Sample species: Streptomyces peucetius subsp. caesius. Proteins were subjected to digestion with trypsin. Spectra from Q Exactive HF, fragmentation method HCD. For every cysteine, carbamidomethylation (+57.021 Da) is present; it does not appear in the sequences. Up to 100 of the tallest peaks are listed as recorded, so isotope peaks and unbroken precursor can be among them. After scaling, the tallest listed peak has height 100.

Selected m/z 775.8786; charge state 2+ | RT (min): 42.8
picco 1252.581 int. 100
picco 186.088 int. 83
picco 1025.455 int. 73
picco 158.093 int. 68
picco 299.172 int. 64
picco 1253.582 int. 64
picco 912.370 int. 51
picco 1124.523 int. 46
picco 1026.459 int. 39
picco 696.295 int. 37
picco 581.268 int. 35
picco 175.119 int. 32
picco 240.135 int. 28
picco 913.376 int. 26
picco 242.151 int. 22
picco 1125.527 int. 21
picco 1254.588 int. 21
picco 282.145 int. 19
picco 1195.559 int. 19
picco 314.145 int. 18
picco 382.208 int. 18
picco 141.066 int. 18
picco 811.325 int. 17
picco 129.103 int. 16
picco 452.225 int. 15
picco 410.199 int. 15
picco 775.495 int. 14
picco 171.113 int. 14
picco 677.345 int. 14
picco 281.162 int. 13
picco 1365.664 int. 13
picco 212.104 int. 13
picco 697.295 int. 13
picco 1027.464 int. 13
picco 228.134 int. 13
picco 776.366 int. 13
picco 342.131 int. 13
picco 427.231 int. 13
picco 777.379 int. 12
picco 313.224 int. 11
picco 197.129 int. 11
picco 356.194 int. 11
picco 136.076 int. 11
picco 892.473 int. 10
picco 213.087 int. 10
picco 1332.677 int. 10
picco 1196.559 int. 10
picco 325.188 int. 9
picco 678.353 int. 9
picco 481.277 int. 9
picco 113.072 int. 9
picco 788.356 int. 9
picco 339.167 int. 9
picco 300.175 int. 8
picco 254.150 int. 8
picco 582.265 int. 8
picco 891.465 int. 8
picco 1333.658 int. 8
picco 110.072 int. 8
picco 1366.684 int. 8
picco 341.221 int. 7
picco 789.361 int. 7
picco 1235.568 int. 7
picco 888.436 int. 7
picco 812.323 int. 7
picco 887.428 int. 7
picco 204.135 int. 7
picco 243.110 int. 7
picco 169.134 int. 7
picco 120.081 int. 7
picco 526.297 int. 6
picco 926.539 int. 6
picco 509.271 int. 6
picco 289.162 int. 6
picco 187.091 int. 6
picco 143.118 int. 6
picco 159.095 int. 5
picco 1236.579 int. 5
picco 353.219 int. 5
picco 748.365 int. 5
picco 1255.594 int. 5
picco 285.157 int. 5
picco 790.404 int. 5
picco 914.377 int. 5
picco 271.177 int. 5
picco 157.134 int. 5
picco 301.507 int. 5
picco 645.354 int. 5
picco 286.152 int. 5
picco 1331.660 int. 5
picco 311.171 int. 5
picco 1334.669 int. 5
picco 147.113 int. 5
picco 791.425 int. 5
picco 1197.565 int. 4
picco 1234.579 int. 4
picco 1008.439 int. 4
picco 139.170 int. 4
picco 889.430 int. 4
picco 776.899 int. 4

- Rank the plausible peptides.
  NAIGAVLTDDEYNR
Conf.: high, 99%
Also possible: none

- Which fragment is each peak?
  136.08 = imm Y; 143.12 = int. IG-CO; 158.09 = a2; 159.10 = a2 isotope; 171.11 = int. IG; 175.12 = y1; 186.09 = b2; 187.09 = b2 isotope; 228.13 = int. GAV; 242.15 = int. AIG; 271.18 = a3; 281.16 = b3-H2O; 282.15 = b3-NH3; 289.16 = y2; 299.17 = b3; 300.18 = b3 isotope; 339.17 = b4-NH3; 341.22 = int. IGAV; 356.19 = b4; 410.20 = b5-NH3; 427.23 = b5; 452.23 = y3; 509.27 = b6-NH3; 526.30 = b6; 581.27 = y4; 696.30 = y5; 697.30 = y5 isotope; 811.33 = y6; 812.32 = y6 isotope; 912.37 = y7; 913.38 = y7 isotope; 914.38 = y7 2nd isotope; 1025.46 = y8; 1026.46 = y8 isotope; 1027.46 = y8 2nd isotope; 1124.52 = y9; 1125.53 = y9 isotope; 1195.56 = y10; 1196.56 = y10 isotope; 1197.57 = y10 2nd isotope; 1234.58 = y11-H2O; 1252.58 = y11; 1253.58 = y11 isotope; 1254.59 = y11 2nd isotope; 1255.59 = y11 3rd isotope; 1365.66 = y12

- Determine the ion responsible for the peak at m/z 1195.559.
  That peak, m/z 1195.559, is y10: the last 10 residues (AVLTDDEYNR), charge 1+.